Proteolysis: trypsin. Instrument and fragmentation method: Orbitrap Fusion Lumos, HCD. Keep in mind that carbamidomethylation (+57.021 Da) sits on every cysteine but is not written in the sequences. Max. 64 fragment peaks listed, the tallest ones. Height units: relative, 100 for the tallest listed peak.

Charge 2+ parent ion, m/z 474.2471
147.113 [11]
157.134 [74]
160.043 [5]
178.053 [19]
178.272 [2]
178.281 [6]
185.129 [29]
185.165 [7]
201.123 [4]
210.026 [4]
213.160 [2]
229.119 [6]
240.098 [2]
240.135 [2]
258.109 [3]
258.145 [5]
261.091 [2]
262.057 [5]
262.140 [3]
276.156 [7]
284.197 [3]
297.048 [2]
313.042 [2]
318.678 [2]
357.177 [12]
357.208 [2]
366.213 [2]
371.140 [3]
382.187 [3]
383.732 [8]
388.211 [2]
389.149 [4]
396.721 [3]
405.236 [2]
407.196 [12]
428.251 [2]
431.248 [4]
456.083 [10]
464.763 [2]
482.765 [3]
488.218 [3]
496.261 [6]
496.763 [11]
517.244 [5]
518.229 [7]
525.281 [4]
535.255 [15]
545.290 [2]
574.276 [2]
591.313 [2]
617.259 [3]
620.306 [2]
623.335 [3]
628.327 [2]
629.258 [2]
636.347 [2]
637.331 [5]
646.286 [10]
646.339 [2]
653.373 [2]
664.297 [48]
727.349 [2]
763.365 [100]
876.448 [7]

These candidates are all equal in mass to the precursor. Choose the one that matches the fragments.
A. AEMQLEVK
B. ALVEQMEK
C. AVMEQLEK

ALVEQMEK, choice B. Matches (b and y ions) = 2 for A, 10 for B and 4 for C.

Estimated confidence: 0.99
Interpreted peaks: 147.113 y1; 157.134 a2; 185.129 b2; 185.165 int. LV-CO; 201.123 int. VE-CO; 213.160 int. LV; 229.119 int. VE; 240.098 int. EQ-H2O; 258.109 int. EQ; 258.145 y2-H2O; 261.091 int. ME; 276.156 y2; 284.197 b3; 357.177 int. VEQ; 371.140 int. EQM-H2O; 382.187 y6^2+; 389.149 int. EQM; 407.196 y3; 488.218 int. VEQM; 517.244 y4-H2O; 518.229 y4-NH3; 535.255 y4; 646.286 y5-H2O; 664.297 y5; 763.365 y6; 876.448 y7